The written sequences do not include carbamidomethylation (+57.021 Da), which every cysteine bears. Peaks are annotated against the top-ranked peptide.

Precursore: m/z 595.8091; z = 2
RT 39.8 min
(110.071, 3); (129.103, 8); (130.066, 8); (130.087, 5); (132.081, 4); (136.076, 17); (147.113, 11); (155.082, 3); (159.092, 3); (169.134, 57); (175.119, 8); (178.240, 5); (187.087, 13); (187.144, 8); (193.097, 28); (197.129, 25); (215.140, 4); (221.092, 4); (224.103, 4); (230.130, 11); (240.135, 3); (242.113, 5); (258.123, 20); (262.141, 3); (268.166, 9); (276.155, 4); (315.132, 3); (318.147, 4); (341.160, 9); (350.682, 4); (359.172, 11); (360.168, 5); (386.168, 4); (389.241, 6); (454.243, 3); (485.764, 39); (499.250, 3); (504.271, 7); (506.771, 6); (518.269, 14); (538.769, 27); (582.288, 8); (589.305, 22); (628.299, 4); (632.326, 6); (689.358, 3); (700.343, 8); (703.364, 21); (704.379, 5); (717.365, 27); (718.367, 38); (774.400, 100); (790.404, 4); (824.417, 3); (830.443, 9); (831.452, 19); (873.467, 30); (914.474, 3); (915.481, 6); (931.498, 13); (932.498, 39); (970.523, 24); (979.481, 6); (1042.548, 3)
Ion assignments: 147.113 y1, 276.155 y2, 389.241 y3, 504.271 y4, 632.326 y5, 703.364 y6, 774.400 y7, 873.467 y8, 970.523 y9, 485.764 y9^2, 221.092 b2, 318.147 b3, 129.103 y1-H2O, 130.087 y1-NH3, 193.097 a2, 268.166 PVA internal, 315.132 AQD internal, 386.168 AAQD internal, 582.288 PVAAQD internal, 136.076 immonium Y
Ranking:
1. GYPVAAQDLEK, near certain, 99%
Modified residues: none | Elemental formula: C53H83N13O18 | Explained intensity: 41% | Neutral mass: 1189.604 Da
Looks chimeric with: AWTIQAGTNAR, 2+, precursor 594.81. Ions: 175.119 y1, 258.123 b2, 359.172 b3, 518.269 y5, 589.305 y6, 717.365 y7, 830.443 y8, 931.498 y9

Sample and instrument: The sample derives from Moorella thermoacetica ATCC 39073. Sample conditions: strain: ATCC 39073. The enzyme used for digestion was trypsin. These are HCD spectra acquired on Orbitrap Fusion Lumos.